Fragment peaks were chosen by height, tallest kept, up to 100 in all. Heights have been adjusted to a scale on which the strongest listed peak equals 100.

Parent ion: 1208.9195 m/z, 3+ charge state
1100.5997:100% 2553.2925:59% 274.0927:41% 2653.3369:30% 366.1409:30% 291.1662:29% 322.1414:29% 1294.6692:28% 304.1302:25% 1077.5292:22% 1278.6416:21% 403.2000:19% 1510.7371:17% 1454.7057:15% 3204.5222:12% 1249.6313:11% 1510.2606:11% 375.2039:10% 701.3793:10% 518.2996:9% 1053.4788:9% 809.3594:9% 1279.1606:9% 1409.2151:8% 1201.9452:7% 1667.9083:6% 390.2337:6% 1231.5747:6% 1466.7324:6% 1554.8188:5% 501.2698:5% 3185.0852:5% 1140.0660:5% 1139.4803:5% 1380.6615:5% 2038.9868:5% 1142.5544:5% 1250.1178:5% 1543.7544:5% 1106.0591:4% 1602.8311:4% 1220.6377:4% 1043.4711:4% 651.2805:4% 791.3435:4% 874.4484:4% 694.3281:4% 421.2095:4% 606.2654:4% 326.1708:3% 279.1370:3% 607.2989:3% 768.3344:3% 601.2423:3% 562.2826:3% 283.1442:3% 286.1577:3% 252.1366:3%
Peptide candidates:
1) YGTVWSDYVGGTQGDLEEIFLH[Carbamidomethyl]PGESVIQVSGK, 0.40
Measured neutral mass: 3623.737 Da
Fragment ions: 291.1662 y3, 390.2337 y4, 518.2996 y5, 1100.5997 y11, 1294.6692 y12, 1554.8188 y14, 1667.9083 y15, 1106.0591 y20^2+, 1220.6377 y22^2+, 2653.3369 y25, 3204.5222 y29, 322.1414 b3, 421.2095 b4, 607.2989 b5, 694.3281 b6, 809.3594 b7, 501.2698 y5-NH3, 304.1302 b3-H2O, 403.2000 b4-H2O, 791.3435 b7-H2O, 1053.4788 b9-H2O, 286.1577 int(VW)

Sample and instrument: The biological material was derived from Mus musculus. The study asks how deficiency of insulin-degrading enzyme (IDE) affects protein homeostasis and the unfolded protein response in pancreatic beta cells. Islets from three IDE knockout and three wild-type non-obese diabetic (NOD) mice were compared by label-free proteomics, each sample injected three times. Islets (~100 per mouse) lysed in RIPA, ethanol-precipitated, reduced/alkylated (TCEP/CAA), trypsin digested; nanoLC on 50 cm C18 column, 180 min gradient, Q Exactive Plus, top-10 data-dependent HCD, triplicate injections. Proteins were cut into peptides with trypsin. These are deconvoluted peaks, so an ion of higher charge, the precursor included, can appear at its 1+ m/z.